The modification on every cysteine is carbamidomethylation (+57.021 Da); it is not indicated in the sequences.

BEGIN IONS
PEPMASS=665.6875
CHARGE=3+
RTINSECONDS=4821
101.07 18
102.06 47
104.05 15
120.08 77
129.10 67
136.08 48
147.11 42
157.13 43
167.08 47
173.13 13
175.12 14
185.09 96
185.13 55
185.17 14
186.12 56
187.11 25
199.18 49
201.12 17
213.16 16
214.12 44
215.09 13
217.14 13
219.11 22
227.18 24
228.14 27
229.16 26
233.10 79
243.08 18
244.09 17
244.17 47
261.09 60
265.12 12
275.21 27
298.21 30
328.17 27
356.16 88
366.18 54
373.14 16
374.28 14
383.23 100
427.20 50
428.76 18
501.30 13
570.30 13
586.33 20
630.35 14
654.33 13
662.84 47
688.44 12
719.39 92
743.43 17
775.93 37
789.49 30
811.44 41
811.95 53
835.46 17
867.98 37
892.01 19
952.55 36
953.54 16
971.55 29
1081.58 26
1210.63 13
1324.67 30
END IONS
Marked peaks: 147.11 -> y1, 275.21 -> y2, 374.28 -> y3, 688.44 -> y6, 789.49 -> y7, 952.55 -> y8, 1081.58 -> y9, 1210.63 -> y10, 1324.67 -> y11, 662.84 -> y11++, 719.39 -> y12++, 775.93 -> y13++, 811.44 -> y14++, 867.98 -> y15++, 261.09 -> b2, 129.10 -> y1-H2O, 654.33 -> y11-NH3++, 243.08 -> b2-H2O, 356.16 -> b3-H2O, 427.20 -> b4-H2O, 102.06 -> a1, 233.10 -> a2, 157.13 -> int(LA-CO), 185.13 -> int(LA), 185.17 -> int(IV-CO), 199.18 -> int(LI-CO), 213.16 -> int(IV), 227.18 -> int(LI), 228.14 -> int(IN), 244.09 -> int(NE), 265.12 -> int(YT), 298.21 -> int(LAL), 373.14 -> int(NEE), 104.05 -> immonium M, 136.08 -> immonium Y, 811.95 -> y14++ iso1
Best hit: EMLALINEEYTSNIVKK (confidence 0.99)
Modified residues: none
Formula: C88H147N21O29S
Precursor mass error: +0.6 ppm
From protein: 4-hydroxy-3-methylbut-2-enyl diphosphate reductase (AXG93_4874s1370, A0A176WHG2)
Residues: 97-113

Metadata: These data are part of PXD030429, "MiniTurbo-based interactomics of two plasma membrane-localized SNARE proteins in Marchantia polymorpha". The specimen is from Marchantia polymorpha. Proteins were cut into peptides with trypsin. Data were collected with HCD fragmentation on Q Exactive.